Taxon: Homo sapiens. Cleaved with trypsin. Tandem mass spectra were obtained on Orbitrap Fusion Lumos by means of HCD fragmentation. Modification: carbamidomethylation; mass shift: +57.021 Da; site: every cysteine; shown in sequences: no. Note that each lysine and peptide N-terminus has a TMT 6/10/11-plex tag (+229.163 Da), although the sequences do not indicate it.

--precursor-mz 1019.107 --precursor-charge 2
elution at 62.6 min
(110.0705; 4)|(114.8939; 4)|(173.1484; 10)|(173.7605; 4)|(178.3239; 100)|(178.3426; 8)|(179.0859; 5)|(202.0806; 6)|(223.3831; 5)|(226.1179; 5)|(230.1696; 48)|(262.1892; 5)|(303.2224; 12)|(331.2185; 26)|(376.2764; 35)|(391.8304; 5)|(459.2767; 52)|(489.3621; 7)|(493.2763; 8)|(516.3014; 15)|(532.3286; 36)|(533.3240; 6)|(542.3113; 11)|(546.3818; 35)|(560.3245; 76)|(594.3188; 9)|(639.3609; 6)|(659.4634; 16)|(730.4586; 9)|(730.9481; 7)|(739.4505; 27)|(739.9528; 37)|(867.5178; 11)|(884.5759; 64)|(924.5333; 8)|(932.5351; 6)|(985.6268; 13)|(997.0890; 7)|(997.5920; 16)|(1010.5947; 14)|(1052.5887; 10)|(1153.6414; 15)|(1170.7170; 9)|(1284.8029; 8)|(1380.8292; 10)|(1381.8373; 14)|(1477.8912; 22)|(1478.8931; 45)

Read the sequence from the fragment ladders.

The precursor at m/z 1019.107 with charge 2+ has a neutral mass of 2036.199 Da.

Starting from water plus a proton (19.018), the y series reads from the C-terminus:
y1 376.2764: +357.2586 = K(+229.16)
y2 489.3621: +113.0857 = L/I
y3 546.3818: +57.0197 = G
y4 659.4634: +113.0816 = L/I
y6 884.5759: +225.1125 = a gap that may be P + Q (this step gives no order)
y7 985.6268: +101.0509 = T
y9 1170.7170: +185.0902 = a gap that may be A + N, or G + Q (this step gives no order)
y? 1477.8912: +307.1742 = a gap that this step does not resolve
From the final y ion to the full peptide (MH+): 559.32 = a gap that this step does not resolve

b series read N-terminus first; origin at a proton (1.007):
b1 331.2185: +330.2112 = T with the terminal +229.16
b2 459.2767: +128.0582 = Q
b3 560.3245: +101.0478 = T
b? 867.5178: +307.1933 = a gap that this step does not resolve
b? 924.5333: +57.0155 = G
b? 1052.5887: +128.0554 = Q
b? 1153.6414: +101.0527 = T

These steps get as far as TQT<gap 307.1933>GQT<gap 225.1125>LGLK, leaving the gaps open. Any L could be I.

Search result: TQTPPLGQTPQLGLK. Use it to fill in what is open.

307.1933: PPL, 307.190 by calculation
225.1125: PQ, 225.111 by calculation
The whole peptide comes to 2036.204 Da, against 2036.199 measured.

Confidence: 99%
Assigned peaks: 376.2764 [y1], 489.3621 [y2], 546.3818 [y3], 659.4634 [y4], 884.5759 [y6], 985.6268 [y7], 1170.7170 [y9], 1380.8292 [y11], 1477.8912 [y12], 739.4505 [y12^2], 331.2185 [b1], 459.2767 [b2], 560.3245 [b3], 867.5178 [b6], 924.5333 [b7], 1052.5887 [b8], 1153.6414 [b9], 730.9481 [y12-17^2], 542.3113 [b3-18], 639.3609 [b4-18], 303.2224 [a1], 532.3286 [a3], 1010.5947 [precursor-17^2], 226.1179 [internal-PQ], 493.2763 [internal-PPLGQ], 230.1696 [cleaved tag], 739.9528 [y12^2 isotope], 1381.8373 [y11 isotope]